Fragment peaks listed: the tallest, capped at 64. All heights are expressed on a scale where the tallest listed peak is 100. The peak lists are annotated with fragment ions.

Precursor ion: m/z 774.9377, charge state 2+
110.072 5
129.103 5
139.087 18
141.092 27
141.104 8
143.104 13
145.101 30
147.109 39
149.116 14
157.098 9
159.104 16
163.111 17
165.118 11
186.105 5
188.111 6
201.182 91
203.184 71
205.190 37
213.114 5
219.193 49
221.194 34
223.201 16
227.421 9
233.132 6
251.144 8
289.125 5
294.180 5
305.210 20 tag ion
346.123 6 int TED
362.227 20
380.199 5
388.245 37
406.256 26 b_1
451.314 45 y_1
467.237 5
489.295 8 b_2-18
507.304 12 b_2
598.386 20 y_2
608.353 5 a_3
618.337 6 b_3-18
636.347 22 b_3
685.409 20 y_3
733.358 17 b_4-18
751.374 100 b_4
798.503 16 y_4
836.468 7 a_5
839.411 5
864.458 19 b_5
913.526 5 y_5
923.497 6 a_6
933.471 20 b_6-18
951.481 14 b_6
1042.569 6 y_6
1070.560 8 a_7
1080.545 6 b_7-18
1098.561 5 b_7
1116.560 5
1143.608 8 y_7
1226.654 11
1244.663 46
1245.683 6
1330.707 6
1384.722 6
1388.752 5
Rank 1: [iTRAQ8plex]-TTEDLSFK[iTRAQ8plex] (very high, 99%)
Formula: C55[13C]14H113N15[15N]2O22
Backbone bonds with an ion: 7 of 7
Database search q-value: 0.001
Order not shown by the fragments: none

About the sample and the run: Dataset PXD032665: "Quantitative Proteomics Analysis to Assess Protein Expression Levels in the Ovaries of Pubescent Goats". Taxonomy: Capra hircus. The protease here was trypsin. The instrument used was Q Exactive HF.